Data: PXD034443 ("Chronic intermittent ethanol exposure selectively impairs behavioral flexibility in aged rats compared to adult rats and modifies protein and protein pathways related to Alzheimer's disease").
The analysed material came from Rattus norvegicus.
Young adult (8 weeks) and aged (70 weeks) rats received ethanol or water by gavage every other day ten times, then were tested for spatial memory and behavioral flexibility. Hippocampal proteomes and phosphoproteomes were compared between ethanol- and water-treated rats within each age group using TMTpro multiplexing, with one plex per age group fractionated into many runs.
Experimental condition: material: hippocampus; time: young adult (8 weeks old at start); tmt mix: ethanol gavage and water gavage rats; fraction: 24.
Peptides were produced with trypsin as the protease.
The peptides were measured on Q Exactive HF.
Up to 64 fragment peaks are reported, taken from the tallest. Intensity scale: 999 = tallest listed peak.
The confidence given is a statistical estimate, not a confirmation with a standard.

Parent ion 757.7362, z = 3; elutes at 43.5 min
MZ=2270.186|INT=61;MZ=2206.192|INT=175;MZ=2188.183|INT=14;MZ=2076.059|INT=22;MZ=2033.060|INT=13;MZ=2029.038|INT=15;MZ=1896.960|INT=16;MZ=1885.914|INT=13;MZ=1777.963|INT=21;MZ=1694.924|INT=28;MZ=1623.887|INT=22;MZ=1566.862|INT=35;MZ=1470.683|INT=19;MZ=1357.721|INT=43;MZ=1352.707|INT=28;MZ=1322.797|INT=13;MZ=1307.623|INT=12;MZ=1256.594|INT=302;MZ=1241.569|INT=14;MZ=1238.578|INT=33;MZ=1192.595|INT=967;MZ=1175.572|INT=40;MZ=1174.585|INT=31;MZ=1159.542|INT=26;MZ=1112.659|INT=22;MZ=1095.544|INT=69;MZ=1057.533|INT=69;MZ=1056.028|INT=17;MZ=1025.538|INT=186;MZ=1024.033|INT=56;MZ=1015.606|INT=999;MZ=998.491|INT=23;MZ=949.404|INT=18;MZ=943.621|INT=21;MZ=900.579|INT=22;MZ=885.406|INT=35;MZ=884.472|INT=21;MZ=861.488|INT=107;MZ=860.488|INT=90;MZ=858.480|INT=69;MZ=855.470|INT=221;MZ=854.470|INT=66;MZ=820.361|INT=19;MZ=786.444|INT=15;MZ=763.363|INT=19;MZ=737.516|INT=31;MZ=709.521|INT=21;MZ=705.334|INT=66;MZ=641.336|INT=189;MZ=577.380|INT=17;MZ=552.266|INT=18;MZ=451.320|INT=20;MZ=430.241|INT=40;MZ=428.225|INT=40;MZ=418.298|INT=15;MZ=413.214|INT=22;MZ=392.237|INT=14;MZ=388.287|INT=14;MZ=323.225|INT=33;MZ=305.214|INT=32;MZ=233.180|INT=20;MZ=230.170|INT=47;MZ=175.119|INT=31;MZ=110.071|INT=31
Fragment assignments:
y1 175.119
y4 430.241
y7 705.334
y8 820.361
y9 949.404
y11 1159.542
y12 1256.594
b1 737.516
b2 900.579
b3 1015.606
b4 1112.659
b6 1322.797
b8 1566.862
b9 1623.887
b10 1694.924
y4-NH3 413.214
y7-CH4SO 641.336
y9-CH4SO 885.406
y10-CH4SO 998.491
y11-CH4SO 1095.544
y12-CH4SO 1192.595
y12-H2O 1238.578
y13-CH4SO 1307.623
y14-CH4SO 1470.683
b11-CH4SO 1777.963
a1 709.521
PPLED internal 552.266
tag ion 305.214
Putative peptide: (tmtpro)-K(tmtpro)YDPPLEDGAM(ox)PSAR
Confidence in the match: very high, 99%
Theoretical neutral mass: 2270.1862 Da | Precursor mass error: +0.2 ppm | Cleavages seen: 11 of 14 | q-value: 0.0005 | Species: Rattus norvegicus | Observed mass: 2270.187 Da | Peptide ends: one end was not made by the enzyme | Residues the ladder does not order: P5-L6, P12-A14